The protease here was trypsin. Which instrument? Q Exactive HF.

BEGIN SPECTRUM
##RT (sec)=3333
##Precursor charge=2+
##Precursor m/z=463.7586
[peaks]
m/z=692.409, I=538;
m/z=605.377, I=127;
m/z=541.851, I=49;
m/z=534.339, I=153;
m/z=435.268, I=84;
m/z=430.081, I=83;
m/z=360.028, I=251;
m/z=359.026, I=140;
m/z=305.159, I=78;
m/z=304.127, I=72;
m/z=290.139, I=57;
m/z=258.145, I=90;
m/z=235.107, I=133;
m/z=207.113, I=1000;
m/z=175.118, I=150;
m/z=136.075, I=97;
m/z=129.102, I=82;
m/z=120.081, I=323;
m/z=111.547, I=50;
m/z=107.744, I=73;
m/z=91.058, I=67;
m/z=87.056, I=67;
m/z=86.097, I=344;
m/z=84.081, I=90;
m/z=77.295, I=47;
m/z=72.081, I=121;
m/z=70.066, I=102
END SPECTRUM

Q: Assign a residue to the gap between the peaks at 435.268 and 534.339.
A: The gap is 99.071, which matches valine (V), residue mass 99.068.

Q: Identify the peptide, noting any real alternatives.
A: SFSAVLFR (confident)

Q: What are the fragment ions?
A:
207.113 → a2
692.409 → y6
86.097 → imm. L/I
120.081 → imm. F
534.339 → y4
175.118 → y1
235.107 → b2
605.377 → y5
72.081 → imm. V
258.145 → internal SAV
435.268 → y3
305.159 → y2-NH3
304.127 → b3-H2O

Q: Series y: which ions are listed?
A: y1, y3, y4, y5 and y6.

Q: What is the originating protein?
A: Importin N-terminal domain-containing protein (ASPBRDRAFT_56481, A0A1L9UGB0), residues 64 to 71.

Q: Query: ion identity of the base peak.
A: The ion observed at m/z 207.113 is a2. It represents the first 2 residues (SF), charge 1+, minus CO.